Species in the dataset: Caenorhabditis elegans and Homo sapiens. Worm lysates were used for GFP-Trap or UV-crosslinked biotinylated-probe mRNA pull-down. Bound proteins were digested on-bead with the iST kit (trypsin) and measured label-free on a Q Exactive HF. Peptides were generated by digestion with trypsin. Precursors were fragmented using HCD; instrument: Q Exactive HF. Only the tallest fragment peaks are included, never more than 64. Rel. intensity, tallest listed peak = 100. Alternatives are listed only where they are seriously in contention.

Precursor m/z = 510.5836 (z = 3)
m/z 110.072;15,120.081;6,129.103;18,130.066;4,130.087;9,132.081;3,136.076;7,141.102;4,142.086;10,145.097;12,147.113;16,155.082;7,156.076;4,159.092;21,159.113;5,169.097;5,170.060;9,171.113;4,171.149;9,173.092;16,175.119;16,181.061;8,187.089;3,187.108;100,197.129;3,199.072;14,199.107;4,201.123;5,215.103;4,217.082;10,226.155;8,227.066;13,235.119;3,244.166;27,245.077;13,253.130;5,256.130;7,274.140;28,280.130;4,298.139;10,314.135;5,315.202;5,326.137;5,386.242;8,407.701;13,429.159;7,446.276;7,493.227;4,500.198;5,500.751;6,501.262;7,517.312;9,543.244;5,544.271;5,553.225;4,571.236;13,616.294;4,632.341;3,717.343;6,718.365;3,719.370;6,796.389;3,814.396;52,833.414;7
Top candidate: EDVVSK[+58.0055]PTDDAAPK
Estimated probability: 0.75
Precursor neutral mass: 1528.729 Da
Peak identities:
y1-H2O 129.103
y1-NH3 130.087
y1 147.113
a2 217.082
y2-H2O 226.155
b2-H2O 227.066
y2 244.166
b2 245.077
int PTD 314.135
y3 315.202
b3-H2O 326.137
y4 386.242
y8++ 407.701
int PTDD 429.159
int PTDDA 500.198
y9++ 500.751
y5 501.262
y10++ 544.271
int PTDDAA 571.236
y6 616.294
y7 717.343
y8-H2O 796.389
y8 814.396